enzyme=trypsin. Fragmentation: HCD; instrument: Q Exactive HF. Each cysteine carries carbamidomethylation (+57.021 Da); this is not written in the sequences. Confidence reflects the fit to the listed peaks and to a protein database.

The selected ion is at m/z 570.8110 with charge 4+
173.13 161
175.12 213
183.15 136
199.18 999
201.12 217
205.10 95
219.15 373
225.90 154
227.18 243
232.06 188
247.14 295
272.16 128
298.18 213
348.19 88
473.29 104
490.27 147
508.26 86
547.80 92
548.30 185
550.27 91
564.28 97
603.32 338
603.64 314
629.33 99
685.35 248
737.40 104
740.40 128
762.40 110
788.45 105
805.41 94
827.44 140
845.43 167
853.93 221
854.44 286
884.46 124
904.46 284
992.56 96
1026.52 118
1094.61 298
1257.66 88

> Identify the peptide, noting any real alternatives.
LIFVTPSHQYPLGSHLSLDR
Chance of being right: 99%

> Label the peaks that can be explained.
{"int VT-CO": 173.13, "y1+": 175.12, "a2+": 199.18, "int VT": 201.12, "int FV-CO": 219.15, "b2+": 227.18, "int FV": 247.14, "int VTP": 298.18, "int FVT": 348.19, "y4+": 490.27, "y13+++": 508.26, "y10++": 547.80, "y16+++": 603.32, "y11++": 629.33, "y18+++": 685.35, "y6+": 740.40, "b14-NH3++": 762.40, "y14++": 805.41, "y7+": 827.44, "y15-NH3++": 845.43, "y15++": 853.93, "y15++ M+1": 854.44, "y8+": 884.46, "y16++": 904.46, "y10+": 1094.61, "y11+": 1257.66}

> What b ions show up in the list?
b2.